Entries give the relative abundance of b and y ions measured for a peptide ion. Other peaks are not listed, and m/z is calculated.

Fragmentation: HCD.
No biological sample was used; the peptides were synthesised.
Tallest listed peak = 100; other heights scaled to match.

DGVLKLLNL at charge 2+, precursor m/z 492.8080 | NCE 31
132.102	39	y1
173.056	25	b2
246.145	35	y2
272.124	68	b3
359.229	6	y3
385.208	16	b4
406.784	3	y7++
472.313	6	y4
513.303	8	b5
600.408	45	y5
626.387	36	b6
713.492	100	y6
739.471	38	b7
812.560	5	y7
853.514	21	b8

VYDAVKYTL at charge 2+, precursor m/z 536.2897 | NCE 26
132.102	16	y1
233.150	8	y2
263.139	43	b2
378.166	22	b3
396.213	4	y3
449.203	15	b4
470.742	6	b8++
486.755	9	y8++
524.308	26	y4
623.376	17	y5
694.413	23	y6
809.440	100	y7
839.430	6	b7
940.477	9	b8
972.504	30	y8

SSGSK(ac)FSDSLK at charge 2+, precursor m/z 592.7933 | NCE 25
147.113	13	y1
175.071	32	b2
232.093	6	b3
260.197	5	y2
319.125	10	b4
347.229	15	y3
433.735	17	y7++
462.256	13	y4
477.251	21	y8++
489.230	12	b5
505.761	85	y9++
549.288	92	y5
636.299	7	b6
696.356	100	y6
723.331	2	b7
838.358	5	b8
866.462	41	y7
953.494	26	y8
1010.515	70	y9
1038.474	3	b10

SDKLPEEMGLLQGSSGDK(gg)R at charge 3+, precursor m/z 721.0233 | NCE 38
175.119	17	y1
203.066	3	b2
331.161	7	b3
338.672	2	y5++
417.257	95	y2
444.245	27	b4
465.715	13	b8++
494.226	3	b9++
532.284	6	y3
589.305	16	y4
670.341	4	b6
676.337	21	y5
743.366	4	b14++
763.369	25	y6
799.383	10	b7
820.391	100	y7
930.424	11	b8
948.449	43	y8
987.445	24	b9
1061.533	20	y9
1100.529	14	b10
1174.617	3	y10
1213.613	2	b11
1231.639	7	y11
1362.679	2	y12

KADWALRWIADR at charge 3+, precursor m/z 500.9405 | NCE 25
175.119	11	y1
593.828	33	y9++
651.341	44	y10++
663.851	11	b11++
686.860	100	y11++

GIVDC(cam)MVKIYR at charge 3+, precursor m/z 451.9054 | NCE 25
171.113	9	b2
175.119	1	y1
338.182	2	y2
451.266	4	y3
485.254	15	y7++
542.768	28	y8++
579.361	5	y4
592.302	100	y9++
678.430	4	y5
809.470	3	y6
969.501	2	y7

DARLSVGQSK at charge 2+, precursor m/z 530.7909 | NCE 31
147.113	20	y1
187.071	3	b2
234.145	37	y2
343.172	5	b3
350.193	2	b7++
362.203	2	y3
414.222	2	b8++
419.225	11	y4
437.759	2	y8++
456.257	3	b4
457.738	3	b9++
473.277	100	y9++
518.293	4	y5
543.289	8	b5
605.325	7	y6
642.357	21	b6
699.378	20	b7
718.409	7	y7
827.437	43	b8
914.469	20	b9

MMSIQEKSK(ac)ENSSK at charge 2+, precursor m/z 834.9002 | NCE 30
147.113	16	y1
234.145	26	y2
263.088	60	b2
321.177	29	y3
350.120	78	b3
435.220	46	y4
463.204	4	b4
564.262	28	y5
591.263	4	b5
603.802	19	y10++
660.344	33	y11++
703.860	100	y12++
720.305	11	b6
734.368	25	y6
769.380	32	y13++
821.400	81	y7
848.400	4	b7
949.495	67	y8
1078.537	71	y9
1105.538	6	b9
1206.596	64	y10
1234.581	6	b10
1319.680	11	y11
1406.712	33	y12

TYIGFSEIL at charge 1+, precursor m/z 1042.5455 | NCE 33
132.102	4	y1
245.186	12	y2
265.118	100	b2
378.202	19	b3
435.224	23	b4
582.292	8	b5
669.324	6	b6
798.367	6	b7
911.451	3	b8